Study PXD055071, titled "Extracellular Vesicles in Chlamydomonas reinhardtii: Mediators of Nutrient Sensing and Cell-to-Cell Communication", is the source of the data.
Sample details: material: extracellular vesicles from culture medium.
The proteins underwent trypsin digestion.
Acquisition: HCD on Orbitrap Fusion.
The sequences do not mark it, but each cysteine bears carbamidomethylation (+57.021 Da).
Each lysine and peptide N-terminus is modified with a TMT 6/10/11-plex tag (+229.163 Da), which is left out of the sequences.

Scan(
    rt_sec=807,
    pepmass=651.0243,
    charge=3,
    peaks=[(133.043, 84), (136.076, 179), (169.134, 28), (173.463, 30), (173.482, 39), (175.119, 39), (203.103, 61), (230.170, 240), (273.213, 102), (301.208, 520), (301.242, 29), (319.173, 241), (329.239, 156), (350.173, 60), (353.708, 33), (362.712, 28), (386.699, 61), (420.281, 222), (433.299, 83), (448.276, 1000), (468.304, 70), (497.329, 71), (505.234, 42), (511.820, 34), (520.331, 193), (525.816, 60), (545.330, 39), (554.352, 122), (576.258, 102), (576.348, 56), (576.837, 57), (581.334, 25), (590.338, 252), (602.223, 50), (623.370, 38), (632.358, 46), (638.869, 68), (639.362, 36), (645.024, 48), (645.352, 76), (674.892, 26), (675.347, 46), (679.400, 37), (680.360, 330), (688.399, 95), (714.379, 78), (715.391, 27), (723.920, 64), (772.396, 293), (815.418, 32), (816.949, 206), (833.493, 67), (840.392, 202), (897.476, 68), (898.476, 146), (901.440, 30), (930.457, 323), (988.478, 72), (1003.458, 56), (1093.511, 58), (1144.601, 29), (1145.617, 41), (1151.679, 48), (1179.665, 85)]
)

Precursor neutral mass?
1950.051 Da, obtained as 3 × (m/z − 1.00728).

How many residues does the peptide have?
A total of 18 residues.

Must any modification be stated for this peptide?
The answer is no.

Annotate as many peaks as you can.
175.119 is y1+ | 230.170 is whole tag | 301.242 is a1+ | 319.173 is y3+ | 329.239 is b1+ | 386.699 is y8++ | 505.234 is y5+ | 525.816 is b9++ | 581.334 is b10-H2O++ | 590.338 is b10++ | 638.869 is b11++ | 645.024 is parent-H2O+++ | 645.352 is parent-NH3+++ | 675.347 is y7+ | 688.399 is b12++ | 723.920 is b13++ | 772.396 is y8+ | 816.949 is b15++ | 833.493 is b7-NH3+ | 901.440 is y9+ | 988.478 is y10+ | 1151.679 is a10+ | 1179.665 is b10+

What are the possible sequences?
VRPGGPGLSEPVAADSGR
Certainty: 99%